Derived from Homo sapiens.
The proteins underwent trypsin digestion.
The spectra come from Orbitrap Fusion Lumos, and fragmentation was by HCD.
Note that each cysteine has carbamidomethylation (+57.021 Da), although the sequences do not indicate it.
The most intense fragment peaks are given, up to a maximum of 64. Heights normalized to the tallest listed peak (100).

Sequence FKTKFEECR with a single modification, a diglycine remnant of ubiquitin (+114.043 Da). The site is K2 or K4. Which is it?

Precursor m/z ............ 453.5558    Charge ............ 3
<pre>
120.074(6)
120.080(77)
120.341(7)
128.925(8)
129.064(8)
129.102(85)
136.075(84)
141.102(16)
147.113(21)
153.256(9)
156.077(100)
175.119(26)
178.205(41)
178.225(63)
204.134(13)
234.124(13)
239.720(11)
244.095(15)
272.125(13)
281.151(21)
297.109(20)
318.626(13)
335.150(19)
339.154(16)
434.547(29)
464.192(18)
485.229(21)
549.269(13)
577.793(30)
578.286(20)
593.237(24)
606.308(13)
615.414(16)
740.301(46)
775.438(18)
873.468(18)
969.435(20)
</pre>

The modified residue is K2: FK(gg)TKFEECR. y7++ at 485.229 and y7 at 969.435 can be explained by K2 but not by K4.

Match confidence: high, 95%
Annotation: 120.080 immonium F, 175.119 y1, 335.150 y2, 464.192 y3, 485.229 y7++, 593.237 y4, 740.301 y5, 969.435 y7